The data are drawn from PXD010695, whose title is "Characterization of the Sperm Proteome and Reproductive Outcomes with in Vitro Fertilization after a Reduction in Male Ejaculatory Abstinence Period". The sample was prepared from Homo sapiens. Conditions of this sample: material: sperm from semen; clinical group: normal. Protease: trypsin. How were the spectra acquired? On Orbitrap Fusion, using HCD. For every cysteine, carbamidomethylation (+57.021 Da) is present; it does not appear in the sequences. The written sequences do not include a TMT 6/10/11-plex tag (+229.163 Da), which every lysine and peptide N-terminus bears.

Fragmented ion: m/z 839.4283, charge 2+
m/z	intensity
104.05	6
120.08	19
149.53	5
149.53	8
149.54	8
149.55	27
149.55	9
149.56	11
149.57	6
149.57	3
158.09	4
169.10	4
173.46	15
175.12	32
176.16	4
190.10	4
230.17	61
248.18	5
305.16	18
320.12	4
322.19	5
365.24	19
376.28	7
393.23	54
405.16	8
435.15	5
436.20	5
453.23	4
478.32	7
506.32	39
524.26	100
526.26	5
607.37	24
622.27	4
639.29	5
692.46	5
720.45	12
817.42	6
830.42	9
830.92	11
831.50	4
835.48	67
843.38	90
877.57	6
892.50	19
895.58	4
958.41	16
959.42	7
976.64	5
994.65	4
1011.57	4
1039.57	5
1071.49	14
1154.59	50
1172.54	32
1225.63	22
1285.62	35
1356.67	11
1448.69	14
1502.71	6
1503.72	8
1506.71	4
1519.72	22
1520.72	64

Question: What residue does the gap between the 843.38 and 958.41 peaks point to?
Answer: Difference 115.03, in line with aspartate (D) (residue mass 115.03).

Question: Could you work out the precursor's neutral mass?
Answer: Mass (neutral) 1676.842 Da, computed as (m/z − 1.00728) × 2.

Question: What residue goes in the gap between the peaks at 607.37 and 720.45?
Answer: The gap is 113.08, which matches leucine or isoleucine (L/I), residue mass 113.08.

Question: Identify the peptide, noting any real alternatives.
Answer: YLTLDGFDAMFR
Reliability: confident, 99%
Could also be: none close

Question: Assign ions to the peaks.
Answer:
175.12	y1+
322.19	y2+
453.23	y3+
524.26	y4+
639.29	y5+
843.38	y7+
958.41	y8+
1071.49	y9+
1172.54	y10+
1285.62	y11+
393.23	b1+
506.32	b2+
607.37	b3+
720.45	b4+
835.48	b5+
892.50	b6+
1039.57	b7+
1154.59	b8+
1225.63	b9+
1356.67	b10+
158.09	y1-NH3+
305.16	y2-NH3+
436.20	y3-NH3+
622.27	y5-NH3+
365.24	a1+
478.32	a2+
692.46	a4+
1011.57	a7+
830.42	p-H2O++
830.92	p-NH3++
320.12	DGF internal
435.15	DGFD internal
104.05	imm. M
120.08	imm. F
230.17	whole tag

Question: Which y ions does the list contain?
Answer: y1, y2, y3, y4, y5, y7, y8, y9, y10 and y11.

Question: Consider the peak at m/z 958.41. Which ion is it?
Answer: The ion y8+ accounts for m/z 958.41: the last 8 residues (DGFDAMFR), charge 1+.

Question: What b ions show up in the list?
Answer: b1, b2, b3, b4, b5, b6, b7, b8, b9 and b10.